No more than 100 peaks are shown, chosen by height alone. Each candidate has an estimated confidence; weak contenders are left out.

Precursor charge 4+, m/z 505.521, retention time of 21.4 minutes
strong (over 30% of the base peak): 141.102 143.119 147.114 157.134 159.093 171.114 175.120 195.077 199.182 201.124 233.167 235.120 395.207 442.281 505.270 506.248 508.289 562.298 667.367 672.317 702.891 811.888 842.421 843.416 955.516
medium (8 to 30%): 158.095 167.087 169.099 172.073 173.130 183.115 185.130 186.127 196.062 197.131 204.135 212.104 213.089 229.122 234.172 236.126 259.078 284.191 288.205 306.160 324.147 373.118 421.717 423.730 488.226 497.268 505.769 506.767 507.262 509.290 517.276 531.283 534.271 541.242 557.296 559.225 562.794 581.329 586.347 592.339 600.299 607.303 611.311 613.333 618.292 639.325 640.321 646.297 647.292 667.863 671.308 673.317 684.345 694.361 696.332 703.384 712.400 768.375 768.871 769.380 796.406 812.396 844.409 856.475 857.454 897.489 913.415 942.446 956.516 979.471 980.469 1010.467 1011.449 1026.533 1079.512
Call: VALLSGGGSGH(+57.02)EPAHAGFIGK
Certainty: 0.30
Next best: VALLSGGGSGHEPAH(+57.02)AGFIGK [0.05]
Assignments under the best match: 143.119 = a2, 147.114 = y1, 171.114 = b2, 204.135 = y2, 497.268 = b11(2+), 592.339 = y6, 639.325 = y12(2+), 768.375 = y16(2+), 768.871 = y16(2+) 13C, 811.888 = y17(2+), 812.396 = y17(2+) 13C, 897.489 = y9, 1026.533 = y10

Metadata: The biological source of the sample is Homo sapiens. Digest: trypsin. The instrument in this experiment was Q Exactive HF; ions were fragmented by HCD.